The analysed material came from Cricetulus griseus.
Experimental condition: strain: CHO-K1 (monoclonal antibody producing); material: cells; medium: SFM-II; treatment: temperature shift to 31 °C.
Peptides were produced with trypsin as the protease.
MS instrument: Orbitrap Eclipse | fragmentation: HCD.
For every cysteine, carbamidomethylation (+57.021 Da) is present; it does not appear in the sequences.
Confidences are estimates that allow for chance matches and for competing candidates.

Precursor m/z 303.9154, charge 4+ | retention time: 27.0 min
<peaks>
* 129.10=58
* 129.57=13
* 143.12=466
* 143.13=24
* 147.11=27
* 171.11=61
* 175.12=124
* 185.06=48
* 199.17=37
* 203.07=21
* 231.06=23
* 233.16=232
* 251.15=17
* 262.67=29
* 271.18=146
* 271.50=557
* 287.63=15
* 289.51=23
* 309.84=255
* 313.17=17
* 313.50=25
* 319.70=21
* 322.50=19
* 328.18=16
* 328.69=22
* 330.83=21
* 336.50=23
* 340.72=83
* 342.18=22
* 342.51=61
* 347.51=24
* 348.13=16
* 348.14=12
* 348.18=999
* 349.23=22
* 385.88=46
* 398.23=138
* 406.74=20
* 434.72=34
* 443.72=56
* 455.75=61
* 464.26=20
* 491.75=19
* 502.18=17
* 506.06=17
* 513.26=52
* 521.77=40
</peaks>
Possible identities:
* GLDDDRPLRR (0.99)
PTMs: none
Theoretical neutral mass: 1211.6371 Da
Explained intensity: 83%
Bond coverage: 7 of 9
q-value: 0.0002
Source protein: Eukaryotic translation initiation factor 3 subunit A (EIF3A, A0A061IEX0)
Residues whose order the peaks leave open: P7-R9
Peak identities: y8^3 = 348.18, y6^3 = 271.50, a2 = 143.12, y7^3 = 309.84, y5^3 = 233.16, y4^2 = 271.18, y6-NH3^2 = 398.23, y1 = 175.12, y5-NH3^2 = 340.72, y7-NH3^2 = 455.75, b2 = 171.11, y8-NH3^2 = 513.26, y9^3 = 385.88, y8^2 = 521.77, y4-NH3^2 = 262.67, int(DD) = 231.06, y5^2 = 349.23, int(DD-CO) = 203.07, y6^2 = 406.74, y7^2 = 464.26